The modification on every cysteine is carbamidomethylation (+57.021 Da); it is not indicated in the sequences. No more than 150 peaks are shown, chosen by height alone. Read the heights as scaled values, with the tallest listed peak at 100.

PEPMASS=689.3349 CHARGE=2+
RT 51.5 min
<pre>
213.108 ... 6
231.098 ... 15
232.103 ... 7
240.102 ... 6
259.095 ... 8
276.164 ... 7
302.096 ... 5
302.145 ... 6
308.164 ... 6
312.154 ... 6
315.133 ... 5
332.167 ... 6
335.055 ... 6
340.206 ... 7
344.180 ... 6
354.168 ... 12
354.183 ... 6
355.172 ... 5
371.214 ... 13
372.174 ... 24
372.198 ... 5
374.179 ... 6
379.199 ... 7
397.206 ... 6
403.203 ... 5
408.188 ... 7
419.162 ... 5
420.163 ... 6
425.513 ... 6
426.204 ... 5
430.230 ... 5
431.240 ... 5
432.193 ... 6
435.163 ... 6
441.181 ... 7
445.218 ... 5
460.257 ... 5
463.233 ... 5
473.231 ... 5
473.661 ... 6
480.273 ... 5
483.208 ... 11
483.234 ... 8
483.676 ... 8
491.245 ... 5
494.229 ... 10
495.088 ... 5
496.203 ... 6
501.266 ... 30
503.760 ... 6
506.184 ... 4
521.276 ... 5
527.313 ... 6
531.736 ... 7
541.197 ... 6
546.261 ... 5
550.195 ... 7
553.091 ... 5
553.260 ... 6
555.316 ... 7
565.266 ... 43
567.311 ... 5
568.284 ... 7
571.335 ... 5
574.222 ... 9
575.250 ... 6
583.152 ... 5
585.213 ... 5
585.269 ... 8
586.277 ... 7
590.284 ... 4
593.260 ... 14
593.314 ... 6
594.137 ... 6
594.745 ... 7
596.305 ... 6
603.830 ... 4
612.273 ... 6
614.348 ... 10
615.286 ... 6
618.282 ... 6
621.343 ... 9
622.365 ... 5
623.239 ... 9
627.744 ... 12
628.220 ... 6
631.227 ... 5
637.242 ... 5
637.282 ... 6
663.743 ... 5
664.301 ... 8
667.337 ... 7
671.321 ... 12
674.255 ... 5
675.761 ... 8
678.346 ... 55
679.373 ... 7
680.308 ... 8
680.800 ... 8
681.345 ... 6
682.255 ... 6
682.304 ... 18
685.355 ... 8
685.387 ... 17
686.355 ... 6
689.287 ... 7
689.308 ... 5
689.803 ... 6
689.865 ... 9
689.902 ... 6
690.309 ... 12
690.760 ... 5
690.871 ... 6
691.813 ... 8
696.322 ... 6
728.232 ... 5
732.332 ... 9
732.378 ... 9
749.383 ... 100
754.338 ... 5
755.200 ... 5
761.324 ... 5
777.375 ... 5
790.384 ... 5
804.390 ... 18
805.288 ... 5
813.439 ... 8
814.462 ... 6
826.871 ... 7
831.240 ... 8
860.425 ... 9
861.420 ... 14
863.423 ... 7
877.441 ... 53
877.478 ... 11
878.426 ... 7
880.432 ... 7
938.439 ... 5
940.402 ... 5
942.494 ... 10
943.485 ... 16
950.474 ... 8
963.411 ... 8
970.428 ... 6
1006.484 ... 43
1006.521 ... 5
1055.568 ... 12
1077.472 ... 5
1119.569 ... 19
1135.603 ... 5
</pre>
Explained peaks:
231.10  a2
259.10  b2
344.18  a3
354.17  b3-H2O
355.17  b3-H2O M+1
372.17  b3
403.20  internal ALAM[+15.9949]
430.23  y4-CH4SO
483.21  b4-H2O
494.23  y4
501.27  y5-CH4SO
565.27  y5
614.35  y6-CH4SO
678.35  y6
682.30  b6-H2O
685.39  y7-CH4SO
749.38  y7
813.44  y8-CH4SO
877.44  y8
1006.48  y9
1055.57  y10-CH4SO
1119.57  y10
Sequence: EELEQALAM[+15.9949]AEK
Probability correct: 99%
Chemical formula: C57H96N14O23S
Error: +4.3 ppm
Observed mass: 1376.655 Da

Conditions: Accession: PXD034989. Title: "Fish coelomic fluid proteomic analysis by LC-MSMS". Digested with trypsin. The mass spectrometer was timsTOF Pro.